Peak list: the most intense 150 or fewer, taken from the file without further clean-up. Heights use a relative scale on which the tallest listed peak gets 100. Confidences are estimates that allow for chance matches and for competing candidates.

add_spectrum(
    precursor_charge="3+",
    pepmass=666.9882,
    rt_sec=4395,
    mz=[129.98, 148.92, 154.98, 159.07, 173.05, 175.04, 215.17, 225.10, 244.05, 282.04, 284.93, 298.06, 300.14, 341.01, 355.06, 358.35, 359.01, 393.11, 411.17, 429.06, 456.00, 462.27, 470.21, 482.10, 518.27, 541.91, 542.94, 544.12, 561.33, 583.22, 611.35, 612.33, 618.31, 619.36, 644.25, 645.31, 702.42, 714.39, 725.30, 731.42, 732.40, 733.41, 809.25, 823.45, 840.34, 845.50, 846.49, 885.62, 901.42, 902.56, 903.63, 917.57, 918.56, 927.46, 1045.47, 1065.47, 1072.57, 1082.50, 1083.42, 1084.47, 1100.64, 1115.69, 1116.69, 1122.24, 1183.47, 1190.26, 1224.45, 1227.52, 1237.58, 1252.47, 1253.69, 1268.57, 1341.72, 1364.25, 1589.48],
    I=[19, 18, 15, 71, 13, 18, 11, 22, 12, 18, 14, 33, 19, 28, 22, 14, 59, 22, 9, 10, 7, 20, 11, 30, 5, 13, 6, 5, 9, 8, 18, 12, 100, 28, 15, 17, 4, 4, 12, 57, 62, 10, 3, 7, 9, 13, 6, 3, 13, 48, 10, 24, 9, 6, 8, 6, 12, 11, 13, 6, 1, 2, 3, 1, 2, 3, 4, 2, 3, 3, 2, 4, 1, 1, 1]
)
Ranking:
#1 HC(cam)LAENDNQWLGVSLSR [99%]
Chemical formula: C84H131N27O28S
Monoisotopic mass: 1997.9378 Da
Error: +2.5 ppm
Bond coverage: 13 of 16
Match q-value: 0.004
From protein: Integrin alpha-4 isoform X1 (itga4, A0AC58GHP5)
Position in protein: 108-124
Observed mass: 1997.943 Da
Order not fixed by the main ion series: H1-C2, S14-S16
Marked peaks: 618.31 is y6+, 159.07 is immonium W, 731.42 is y7+, 298.06 is b2+, 482.10 is b4+, 619.36 is y6+ M+1, 917.57 is y8+, 393.11 is b3-H2O+, 462.27 is y4+, 611.35 is b5+, 175.04 is y1+, 541.91 is b9++, 244.05 is y2-H2O+, 725.30 is b6+, 1082.50 is b9+, 411.17 is b3+, 918.56 is y8+ M+1, 840.34 is b7+, 561.33 is y5+, 583.22 is a5+, 1045.47 is y9+, 1065.47 is b9-NH3+, 714.39 is y7-NH3+, 1268.57 is b10+

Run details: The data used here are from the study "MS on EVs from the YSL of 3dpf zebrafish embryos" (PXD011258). Species sampled: Danio rerio. The sample was digested using trypsin. Run on LTQ Orbitrap, fragmented with HCD. Expect fragment mass errors of up to 0.5 m/z.